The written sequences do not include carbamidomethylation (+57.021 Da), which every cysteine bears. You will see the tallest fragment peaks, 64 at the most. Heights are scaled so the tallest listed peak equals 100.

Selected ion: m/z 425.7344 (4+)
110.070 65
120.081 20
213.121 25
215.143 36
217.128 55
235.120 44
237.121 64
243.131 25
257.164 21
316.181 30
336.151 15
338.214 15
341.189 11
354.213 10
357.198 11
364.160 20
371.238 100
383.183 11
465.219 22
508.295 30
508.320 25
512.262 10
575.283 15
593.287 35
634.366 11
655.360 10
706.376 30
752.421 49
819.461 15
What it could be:
#1 KTYAEILEPFHPVR | 0.99
Mods: none | Formula: C80H122N20O21 | Precursor error: -0.5 ppm | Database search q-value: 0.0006 | Protein's organism: Mus musculus | Order not fixed by the main ion series: K1-E5, P12-R14
Marked peaks: immonium H at 110.070, immonium F at 120.081, b2-NH3 at 213.121, HP internal at 235.120, EI internal at 243.131, y2-NH3 at 257.164, TYA internal at 336.151, y3-NH3 at 354.213, y3 at 371.238, y4 at 508.295, b5-H2O at 575.283, b5 at 593.287, y5 at 655.360, b6 at 706.376, y6 at 752.421, b7 at 819.461

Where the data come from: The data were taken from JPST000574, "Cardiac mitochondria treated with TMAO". Sampled organism(s): Mus musculus. Experimental condition: run type: fraction series; material: cardiac mitochondria; extract: SDS-PAGE in-gel tryptic digest. Protease for the digest: trypsin. Acquisition was done on TripleTOF 5600.